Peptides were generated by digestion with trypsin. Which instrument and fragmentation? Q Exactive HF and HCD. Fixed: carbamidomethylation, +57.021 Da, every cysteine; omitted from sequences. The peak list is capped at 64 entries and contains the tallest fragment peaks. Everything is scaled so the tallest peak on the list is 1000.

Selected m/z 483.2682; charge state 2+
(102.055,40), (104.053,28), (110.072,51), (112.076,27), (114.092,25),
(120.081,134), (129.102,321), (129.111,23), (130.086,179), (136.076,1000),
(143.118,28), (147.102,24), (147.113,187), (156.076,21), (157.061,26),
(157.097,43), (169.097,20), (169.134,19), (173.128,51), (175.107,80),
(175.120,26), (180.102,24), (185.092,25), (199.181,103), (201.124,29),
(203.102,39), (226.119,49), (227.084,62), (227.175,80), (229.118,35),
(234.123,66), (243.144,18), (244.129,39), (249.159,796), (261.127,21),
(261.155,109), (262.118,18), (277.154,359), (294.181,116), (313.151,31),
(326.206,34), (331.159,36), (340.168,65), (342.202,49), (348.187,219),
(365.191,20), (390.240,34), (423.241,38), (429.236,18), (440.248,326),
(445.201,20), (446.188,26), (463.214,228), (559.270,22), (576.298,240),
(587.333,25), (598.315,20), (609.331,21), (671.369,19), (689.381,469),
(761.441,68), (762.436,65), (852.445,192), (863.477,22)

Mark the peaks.
y1 +K	147.113
y2 +N	261.155
y3 +S	348.187
y4 +D	463.214
y5 +I	576.298
y6 +L	689.381
y7 +Y	852.445
b2 +IY	277.154
b3 +L	390.240
y1-H2O	129.102
y1-NH3	130.086
y2-H2O	243.144
y2-NH3	244.129
y3-NH3	331.159
y4-H2O	445.201
y4-NH3	446.188
y5-NH3	559.270
y6-H2O	671.369
a2	249.159
LI-CO internal	199.181
ID-CO internal	201.124
LI internal	227.175
ID internal	229.118
LID internal	342.202
LIDS internal	429.236
imm Y	136.076

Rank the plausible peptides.
IYLIDSNK
Estimated probability: 0.99
Other candidates: none

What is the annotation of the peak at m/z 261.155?
You are looking at y2 at m/z 261.155, which corresponds to the last 2 residues (NK), charge 1+.

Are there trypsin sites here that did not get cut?
No.